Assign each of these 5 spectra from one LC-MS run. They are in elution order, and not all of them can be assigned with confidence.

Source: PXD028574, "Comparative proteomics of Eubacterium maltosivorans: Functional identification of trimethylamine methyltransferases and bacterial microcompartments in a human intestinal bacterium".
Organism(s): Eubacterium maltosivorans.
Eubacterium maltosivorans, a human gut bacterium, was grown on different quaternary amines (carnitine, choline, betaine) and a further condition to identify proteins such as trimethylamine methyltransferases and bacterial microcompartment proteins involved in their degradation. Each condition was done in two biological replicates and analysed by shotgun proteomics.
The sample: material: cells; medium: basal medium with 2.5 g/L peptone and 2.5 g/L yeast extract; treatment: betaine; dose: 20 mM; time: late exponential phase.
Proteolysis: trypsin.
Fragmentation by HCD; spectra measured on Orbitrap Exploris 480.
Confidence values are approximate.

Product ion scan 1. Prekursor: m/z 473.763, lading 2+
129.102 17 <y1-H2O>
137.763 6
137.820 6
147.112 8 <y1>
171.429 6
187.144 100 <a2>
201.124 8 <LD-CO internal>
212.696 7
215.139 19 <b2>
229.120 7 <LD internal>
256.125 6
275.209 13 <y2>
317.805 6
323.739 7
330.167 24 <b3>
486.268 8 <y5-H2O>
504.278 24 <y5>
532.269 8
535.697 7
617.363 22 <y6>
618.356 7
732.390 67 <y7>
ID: TLDIGGDKK (confident)
PTMs: none
Theoretical neutral mass: 945.5131 Da
Bonds covered: 5 of 8
Protein: Phosphoenolpyruvate-protein phosphotransferase (ptsP, A0A4P9CE02)
Species: Eubacterium maltosivorans

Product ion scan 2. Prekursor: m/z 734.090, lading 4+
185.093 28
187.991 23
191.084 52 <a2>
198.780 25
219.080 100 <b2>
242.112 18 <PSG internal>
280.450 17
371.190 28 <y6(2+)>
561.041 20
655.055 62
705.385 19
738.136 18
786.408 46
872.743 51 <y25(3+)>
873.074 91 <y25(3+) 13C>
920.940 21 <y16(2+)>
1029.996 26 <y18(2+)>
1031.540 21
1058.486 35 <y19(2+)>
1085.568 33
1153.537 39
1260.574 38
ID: SMVPSGASTGAFEAVELRDGDDSRYMGK (possible)

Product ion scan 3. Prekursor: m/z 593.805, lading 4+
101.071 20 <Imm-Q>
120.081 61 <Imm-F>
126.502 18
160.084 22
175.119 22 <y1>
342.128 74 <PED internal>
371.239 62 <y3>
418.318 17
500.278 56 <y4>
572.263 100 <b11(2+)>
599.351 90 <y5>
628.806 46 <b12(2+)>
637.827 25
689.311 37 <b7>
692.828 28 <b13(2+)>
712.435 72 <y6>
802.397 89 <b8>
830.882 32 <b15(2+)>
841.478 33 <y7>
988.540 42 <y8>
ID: SHHNVGGLPEDLQFELVEPVR (confident)
PTMs: none
Theoretical neutral mass: 2371.1921 Da
Bonds covered: 11 of 20
Protein: GMP synthase (glutamine-hydrolyzing) (CPZ25_011430, A0A4V1GM36)
Species: Eubacterium maltosivorans

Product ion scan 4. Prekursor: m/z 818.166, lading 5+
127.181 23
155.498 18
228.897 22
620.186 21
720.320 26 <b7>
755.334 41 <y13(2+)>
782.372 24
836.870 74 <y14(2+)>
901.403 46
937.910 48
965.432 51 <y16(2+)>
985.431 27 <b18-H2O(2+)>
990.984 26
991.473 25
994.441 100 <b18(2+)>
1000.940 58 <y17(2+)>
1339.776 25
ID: DGLTDAFNHYHMGITAENVAEQYDVTREDQDDFAAK (possible)

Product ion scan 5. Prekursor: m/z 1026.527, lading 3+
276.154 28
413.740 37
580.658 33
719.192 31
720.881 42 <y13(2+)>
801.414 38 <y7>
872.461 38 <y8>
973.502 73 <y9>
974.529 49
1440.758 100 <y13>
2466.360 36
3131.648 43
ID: GNKITYGDYAIQALEPAWITANQIEAAR (possible)